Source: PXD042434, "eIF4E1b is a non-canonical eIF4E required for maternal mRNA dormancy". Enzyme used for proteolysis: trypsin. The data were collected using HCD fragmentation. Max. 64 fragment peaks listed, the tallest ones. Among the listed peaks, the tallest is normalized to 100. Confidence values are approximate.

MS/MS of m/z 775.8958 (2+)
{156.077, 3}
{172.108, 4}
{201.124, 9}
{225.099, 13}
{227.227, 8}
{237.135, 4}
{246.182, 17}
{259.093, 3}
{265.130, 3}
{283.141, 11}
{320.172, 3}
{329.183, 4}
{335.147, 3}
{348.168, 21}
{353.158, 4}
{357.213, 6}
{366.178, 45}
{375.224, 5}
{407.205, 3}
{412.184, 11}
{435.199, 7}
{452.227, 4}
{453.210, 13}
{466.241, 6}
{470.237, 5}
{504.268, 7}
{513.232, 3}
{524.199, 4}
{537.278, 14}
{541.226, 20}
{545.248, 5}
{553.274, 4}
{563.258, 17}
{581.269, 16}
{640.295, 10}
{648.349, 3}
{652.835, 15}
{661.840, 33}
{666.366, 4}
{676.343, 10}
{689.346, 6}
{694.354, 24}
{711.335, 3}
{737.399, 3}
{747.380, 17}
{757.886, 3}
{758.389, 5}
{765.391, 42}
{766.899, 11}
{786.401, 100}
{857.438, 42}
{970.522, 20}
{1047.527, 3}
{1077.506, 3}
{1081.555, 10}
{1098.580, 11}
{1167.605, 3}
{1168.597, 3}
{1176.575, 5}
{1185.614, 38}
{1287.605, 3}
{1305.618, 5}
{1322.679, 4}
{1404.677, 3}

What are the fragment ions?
{"201.124": "a2+", "225.099": "int(HS)", "237.135": "int(VH)", "246.182": "y2+", "259.093": "int(EE)", "283.141": "int(PGQ)", "329.183": "int(SQL)", "335.147": "int(HSQ-H2O)", "348.168": "b3-H2O+", "353.158": "int(HSQ)", "357.213": "y3-H2O+", "366.178": "b3+", "375.224": "y3+", "412.184": "int(PGQE)", "435.199": "b4-H2O+", "452.227": "int(VHSQ)", "453.210": "b4+", "466.241": "int(HSQL)", "504.268": "y4+", "541.226": "int(PGQEE)", "553.274": "a5+", "563.258": "b5-H2O+", "581.269": "b5+", "640.295": "int(PGQEEV)", "652.835": "y12-H2O++", "661.840": "y12++", "676.343": "b6-H2O+", "689.346": "y6+", "694.354": "b6+", "737.399": "a7+", "747.380": "b7-H2O+", "765.391": "b7+", "786.401": "y7+", "857.438": "y8+", "970.522": "y9+", "1047.527": "b10+", "1081.555": "y10-NH3+", "1098.580": "y10+", "1167.605": "y11-H2O+", "1168.597": "y11-NH3+", "1176.575": "b11+", "1185.614": "y11+", "1287.605": "b12-H2O+", "1305.618": "b12+", "1322.679": "y12+", "1404.677": "b13+"}

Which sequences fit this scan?
EVHSQLAPGQEEVK
Est. probability: 0.99

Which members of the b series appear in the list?
b3, b4, b5, b6, b7, b10, b11, b12 and b13.